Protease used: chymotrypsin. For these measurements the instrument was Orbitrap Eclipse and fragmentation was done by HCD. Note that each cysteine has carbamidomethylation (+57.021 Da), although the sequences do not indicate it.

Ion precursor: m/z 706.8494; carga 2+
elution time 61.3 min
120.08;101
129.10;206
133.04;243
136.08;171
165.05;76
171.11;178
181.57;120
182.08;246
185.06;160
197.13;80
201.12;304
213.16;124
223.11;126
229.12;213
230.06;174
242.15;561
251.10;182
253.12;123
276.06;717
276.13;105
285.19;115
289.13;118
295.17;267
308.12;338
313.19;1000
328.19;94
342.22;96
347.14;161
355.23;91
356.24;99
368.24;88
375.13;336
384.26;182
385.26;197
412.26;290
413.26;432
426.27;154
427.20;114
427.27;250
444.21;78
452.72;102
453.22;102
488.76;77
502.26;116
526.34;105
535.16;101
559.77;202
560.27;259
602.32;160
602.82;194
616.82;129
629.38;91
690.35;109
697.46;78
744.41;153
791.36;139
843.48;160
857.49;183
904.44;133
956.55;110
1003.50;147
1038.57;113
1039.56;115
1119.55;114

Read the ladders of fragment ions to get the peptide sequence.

Precursor (2+) at m/z 706.8494: neutral mass 1411.684 Da.

y ladder, read from the C-terminal end, beginning with water plus a proton (19.018):
y1 182.08: +163.06 = Y
y2 295.17: +113.09 = L/I
y 1038.57: +743.40 = an unread stretch
Delta mass, final y ion to intact peptide (MH+): 374.12 = an unread stretch

b series from the N-terminal end, starting value H+ (1.007):
b2 276.06: +275.05 = a gap consistent with C(+57.02) + D
b3 375.13: +99.07 = V
b4 535.16: +160.03 = C(+57.02)
b6 791.36: +256.20 = a mass that would fit K + K
b7 904.44: +113.08 = L/I
b8 1003.50: +99.06 = V
The gap from the last b ion to the whole peptide (MH+, less water) is 391.18, which corresponds to an unread stretch

The complement of y 295.17 lies 115.03 from b 1003.50: D

Result: [gap 275.05]VC[gap 256.20]LVDLY, incomplete where a mass is shown. I and L are not distinguished.

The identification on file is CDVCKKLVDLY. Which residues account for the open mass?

C[Carbamidomethyl]D weighs 275.058, for the gap of 275.05.
KK weighs 256.190, for the gap of 256.20.
Peptide mass: 1411.684 Da (calculated).

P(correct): 99%
Explained peaks:
133.04: a1
136.08: imm Y
182.08: y1
276.06: b2
295.17: y2
328.19: int LVD
347.14: a3
375.13: b3
444.21: b7-NH3 2+
452.72: b7 2+
453.22: b7 2+ isotope
502.26: b8 2+
535.16: b4
559.77: b9 2+
560.27: b9 2+ isotope
791.36: b6
904.44: b7
1003.50: b8
1038.57: y8
1039.56: y8 isotope